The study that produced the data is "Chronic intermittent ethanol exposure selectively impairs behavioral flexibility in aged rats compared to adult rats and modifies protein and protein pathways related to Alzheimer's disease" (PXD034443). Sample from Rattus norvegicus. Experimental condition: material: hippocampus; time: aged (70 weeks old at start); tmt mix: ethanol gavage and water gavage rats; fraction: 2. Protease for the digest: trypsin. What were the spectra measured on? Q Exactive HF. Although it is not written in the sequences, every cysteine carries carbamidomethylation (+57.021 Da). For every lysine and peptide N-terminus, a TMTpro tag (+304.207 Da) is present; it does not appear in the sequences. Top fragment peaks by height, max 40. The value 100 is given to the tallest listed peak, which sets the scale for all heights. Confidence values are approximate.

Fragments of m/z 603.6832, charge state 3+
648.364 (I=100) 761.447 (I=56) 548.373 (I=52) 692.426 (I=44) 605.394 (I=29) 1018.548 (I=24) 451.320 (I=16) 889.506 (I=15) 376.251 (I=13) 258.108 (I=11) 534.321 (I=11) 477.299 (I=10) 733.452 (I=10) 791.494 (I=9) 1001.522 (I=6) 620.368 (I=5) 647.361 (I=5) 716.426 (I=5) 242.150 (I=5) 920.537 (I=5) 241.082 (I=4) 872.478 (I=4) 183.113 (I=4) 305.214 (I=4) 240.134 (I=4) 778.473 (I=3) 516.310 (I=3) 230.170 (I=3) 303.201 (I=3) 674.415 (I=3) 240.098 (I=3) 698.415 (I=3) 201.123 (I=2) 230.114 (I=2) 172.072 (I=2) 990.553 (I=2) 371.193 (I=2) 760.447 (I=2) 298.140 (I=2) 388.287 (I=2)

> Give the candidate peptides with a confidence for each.
ATGNLQEVSGPK
Confidence: secure

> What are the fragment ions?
{"172.072": "internal GN", "230.114": "internal QE-CO", "240.098": "internal QE-H2O", "242.150": "internal LQ", "258.108": "internal QE", "303.201": "y3 2+", "305.214": "intact tag", "371.193": "internal LQE", "376.251": "b1", "451.320": "y1", "477.299": "b2", "516.310": "b3-H2O", "534.321": "b3", "548.373": "y2", "605.394": "y3", "620.368": "a4", "648.364": "b4", "674.415": "y4-H2O", "692.426": "y4", "733.452": "a5", "761.447": "b5", "791.494": "y5", "872.478": "b6-NH3", "889.506": "b6", "920.537": "y6", "990.553": "a7", "1001.522": "b7-NH3", "1018.548": "b7"}

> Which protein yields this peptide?
Oxidation resistance protein 1 (Oxr1, Q4V8B0), residues 420 to 431.

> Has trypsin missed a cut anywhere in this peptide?
No.